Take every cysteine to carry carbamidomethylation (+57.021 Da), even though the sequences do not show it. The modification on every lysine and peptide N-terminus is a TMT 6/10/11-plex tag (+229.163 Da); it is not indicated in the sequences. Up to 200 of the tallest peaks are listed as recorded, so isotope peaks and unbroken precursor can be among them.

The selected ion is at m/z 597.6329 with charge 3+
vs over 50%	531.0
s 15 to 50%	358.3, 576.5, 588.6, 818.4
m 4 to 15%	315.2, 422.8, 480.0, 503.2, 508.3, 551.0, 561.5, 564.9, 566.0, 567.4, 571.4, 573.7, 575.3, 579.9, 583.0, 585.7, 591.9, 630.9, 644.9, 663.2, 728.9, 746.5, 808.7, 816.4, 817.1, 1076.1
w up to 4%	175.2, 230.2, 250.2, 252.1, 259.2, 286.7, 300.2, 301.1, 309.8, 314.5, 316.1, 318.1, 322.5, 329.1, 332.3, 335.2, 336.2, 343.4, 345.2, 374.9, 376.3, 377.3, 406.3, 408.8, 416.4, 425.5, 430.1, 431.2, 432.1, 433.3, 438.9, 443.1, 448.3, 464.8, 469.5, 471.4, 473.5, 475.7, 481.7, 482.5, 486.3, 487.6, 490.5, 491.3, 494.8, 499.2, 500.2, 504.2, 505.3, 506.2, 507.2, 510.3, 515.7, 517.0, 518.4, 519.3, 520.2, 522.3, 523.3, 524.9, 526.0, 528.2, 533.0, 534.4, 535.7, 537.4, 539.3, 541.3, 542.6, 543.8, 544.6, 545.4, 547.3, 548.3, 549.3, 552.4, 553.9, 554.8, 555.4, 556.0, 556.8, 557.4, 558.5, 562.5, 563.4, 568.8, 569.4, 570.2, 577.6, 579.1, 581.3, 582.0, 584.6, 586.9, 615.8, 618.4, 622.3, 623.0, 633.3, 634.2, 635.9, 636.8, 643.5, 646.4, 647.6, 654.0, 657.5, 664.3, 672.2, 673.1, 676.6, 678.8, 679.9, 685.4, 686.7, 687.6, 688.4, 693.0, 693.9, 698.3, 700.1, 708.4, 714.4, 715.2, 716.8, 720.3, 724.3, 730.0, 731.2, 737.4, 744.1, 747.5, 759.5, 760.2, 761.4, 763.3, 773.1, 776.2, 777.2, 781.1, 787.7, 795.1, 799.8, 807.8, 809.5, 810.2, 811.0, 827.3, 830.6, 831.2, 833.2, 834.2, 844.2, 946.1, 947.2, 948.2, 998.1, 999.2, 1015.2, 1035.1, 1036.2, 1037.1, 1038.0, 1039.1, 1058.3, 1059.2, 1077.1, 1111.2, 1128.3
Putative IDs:
- IRTDENGLCPACR - 0.99
Modified residues: only the fixed ones
Formula: C69[13C]4H124N23[15N]O24S2
Monoisotopic mass: 1789.8766 Da
Error: +0.1 ppm
Cleavages seen: 7 of 12
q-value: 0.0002
Protein: CCR4-NOT transcription complex subunit 4 (CNOT4, O95628)
Protein's organism: Homo sapiens
Order taken from the database: I1-D4, P10-A11, C12-R13
Matched peaks: a1 at 315.2, b4^2 at 358.3, b5^2 at 422.8, b6^2 at 480.0, y4 at 503.2, y4 isotope at 504.2, b7^2 at 508.3, b8^2 at 564.9, p-H2O^3 at 591.9, b9^2 at 644.9, y5 at 663.2, y5 isotope at 664.3, b11^2 at 728.9, a5 or y7-NH3 at 816.4

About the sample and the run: The sample was obtained from Homo sapiens. Conditions of this sample: run type: fraction series; material: hiPSC-derived pancreatic endocrine cells and adult pancreatic islets (mixed in TMT pool); extract: basic pH reversed-phase peptide fraction. The protease here was trypsin. Mass spectrometer: Orbitrap Fusion. Fragmentation method: CID. MS2 resolution: low (0.5 m/z tolerance).